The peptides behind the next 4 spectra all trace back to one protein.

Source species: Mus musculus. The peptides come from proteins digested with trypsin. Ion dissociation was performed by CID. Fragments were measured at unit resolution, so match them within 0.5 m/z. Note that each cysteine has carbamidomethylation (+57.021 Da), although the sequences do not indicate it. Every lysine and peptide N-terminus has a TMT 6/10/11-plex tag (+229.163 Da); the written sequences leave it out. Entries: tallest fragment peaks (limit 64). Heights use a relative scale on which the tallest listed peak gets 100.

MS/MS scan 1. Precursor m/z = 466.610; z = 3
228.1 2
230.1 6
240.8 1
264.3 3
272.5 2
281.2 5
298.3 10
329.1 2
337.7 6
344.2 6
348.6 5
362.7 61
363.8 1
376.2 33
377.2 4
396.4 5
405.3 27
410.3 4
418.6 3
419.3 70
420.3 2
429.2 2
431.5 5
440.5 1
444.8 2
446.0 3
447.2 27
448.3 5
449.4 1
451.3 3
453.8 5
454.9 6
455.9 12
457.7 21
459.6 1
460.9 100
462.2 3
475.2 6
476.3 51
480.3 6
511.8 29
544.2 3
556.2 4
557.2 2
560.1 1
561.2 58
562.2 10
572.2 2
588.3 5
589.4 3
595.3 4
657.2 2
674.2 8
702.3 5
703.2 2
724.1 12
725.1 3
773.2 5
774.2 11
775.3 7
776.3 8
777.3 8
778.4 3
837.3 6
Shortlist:
1) LHDEINAK, probability 0.99
Marked peaks:
| m/z | ion |
|---|---|
| 298.3 | b3²⁺ |
| 337.7 | y4²⁺ |
| 362.7 | b4²⁺ |
| 376.2 | y1 |
| 377.2 | y1+i |
| 419.3 | b5²⁺ |
| 447.2 | y2 |
| 448.3 | y2+i |
| 460.9 | precursor-H2O³⁺ |
| 462.2 | b2-H2O |
| 476.3 | b6²⁺ |
| 480.3 | b2 |
| 511.8 | b7²⁺ |
| 561.2 | y3 |
| 562.2 | y3+i |
| 595.3 | b3 |
| 674.2 | y4 |
| 724.1 | b4 |
| 725.1 | b4+i |
| 837.3 | b5 |

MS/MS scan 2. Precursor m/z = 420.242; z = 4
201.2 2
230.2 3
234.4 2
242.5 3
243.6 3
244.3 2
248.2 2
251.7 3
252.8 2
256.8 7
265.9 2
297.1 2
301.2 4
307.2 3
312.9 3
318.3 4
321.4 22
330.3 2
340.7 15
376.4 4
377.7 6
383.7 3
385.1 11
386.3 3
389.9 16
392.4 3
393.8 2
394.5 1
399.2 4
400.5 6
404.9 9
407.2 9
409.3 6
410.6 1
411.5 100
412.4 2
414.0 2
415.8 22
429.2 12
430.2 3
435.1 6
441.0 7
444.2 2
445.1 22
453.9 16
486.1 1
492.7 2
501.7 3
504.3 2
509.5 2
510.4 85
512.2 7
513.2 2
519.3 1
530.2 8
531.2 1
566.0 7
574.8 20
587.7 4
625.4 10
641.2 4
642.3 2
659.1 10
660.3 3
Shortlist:
1) AQTELQHHQK, probability 0.99
Marked peaks:
| m/z | ion |
|---|---|
| 301.2 | b1 |
| 321.4 | y3²⁺ |
| 340.7 | y6³⁺ |
| 389.9 | y4²⁺ |
| 415.8 | precursor-H2O⁴⁺ |
| 429.2 | b2 |
| 430.2 | b2+i |
| 453.9 | y5²⁺ |
| 504.3 | y2 |
| 510.4 | y6²⁺ |
| 530.2 | b3 |
| 531.2 | b3+i |
| 574.8 | y7²⁺ |
| 625.4 | y8²⁺ |
| 659.1 | b4 |
| 660.3 | b4+i |

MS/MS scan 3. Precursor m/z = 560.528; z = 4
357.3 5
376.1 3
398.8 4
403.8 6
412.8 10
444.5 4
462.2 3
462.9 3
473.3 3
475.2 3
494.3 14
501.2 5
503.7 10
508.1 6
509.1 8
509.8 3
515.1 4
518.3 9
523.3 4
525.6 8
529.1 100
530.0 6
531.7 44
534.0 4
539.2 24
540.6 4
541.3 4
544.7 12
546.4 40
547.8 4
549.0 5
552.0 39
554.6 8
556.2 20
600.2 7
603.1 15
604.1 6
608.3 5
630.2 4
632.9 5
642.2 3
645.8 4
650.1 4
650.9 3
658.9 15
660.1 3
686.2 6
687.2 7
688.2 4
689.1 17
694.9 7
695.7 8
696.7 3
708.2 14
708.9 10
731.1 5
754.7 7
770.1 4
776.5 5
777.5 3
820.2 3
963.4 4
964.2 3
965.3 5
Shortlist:
1) SLAVSHVCQCHQGELER, probability 0.99
Marked peaks:
| m/z | ion |
|---|---|
| 412.8 | b6²⁺ |
| 501.2 | b3 |
| 503.7 | b11³⁺ |
| 518.3 | y12³⁺ |
| 529.1 | y4-NH3 |
| 530.0 | y4-NH3+i |
| 546.4 | b12³⁺ or y4 |
| 556.2 | precursor-H2O⁴⁺ |
| 600.2 | b4 |
| 603.1 | y5 |
| 604.1 | y5+i |
| 658.9 | y10²⁺ |
| 687.2 | b5 |
| 688.2 | b5+i |
| 689.1 | b16³⁺ |
| 708.2 | y11²⁺ |
| 731.1 | y6 |

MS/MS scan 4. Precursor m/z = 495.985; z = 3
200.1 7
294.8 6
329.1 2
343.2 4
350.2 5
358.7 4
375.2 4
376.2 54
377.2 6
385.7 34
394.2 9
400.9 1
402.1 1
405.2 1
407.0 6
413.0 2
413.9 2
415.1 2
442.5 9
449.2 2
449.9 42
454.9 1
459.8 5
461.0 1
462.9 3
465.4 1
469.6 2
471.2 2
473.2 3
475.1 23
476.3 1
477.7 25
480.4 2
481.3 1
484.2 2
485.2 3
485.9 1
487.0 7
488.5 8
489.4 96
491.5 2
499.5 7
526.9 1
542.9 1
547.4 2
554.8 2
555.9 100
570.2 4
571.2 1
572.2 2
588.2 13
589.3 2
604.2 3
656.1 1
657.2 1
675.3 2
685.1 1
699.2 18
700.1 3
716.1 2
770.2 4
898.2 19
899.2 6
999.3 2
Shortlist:
1) LQVEAQVLK, probability 0.99
Marked peaks:
| m/z | ion |
|---|---|
| 294.8 | y3²⁺ |
| 343.2 | b1 |
| 358.7 | y4²⁺ |
| 376.2 | y1 |
| 377.2 | y1+i |
| 385.7 | b5²⁺ |
| 394.2 | y5²⁺ |
| 449.9 | b6²⁺ |
| 489.4 | y2 |
| 555.9 | b8²⁺ |
| 588.2 | y3 |
| 589.3 | y3+i |
| 699.2 | b4 |
| 700.1 | b4+i |
| 770.2 | b5 |
| 898.2 | b6 |
| 899.2 | b6+i |

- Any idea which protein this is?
  Golgb1 protein (Golgb1, B2RWW2).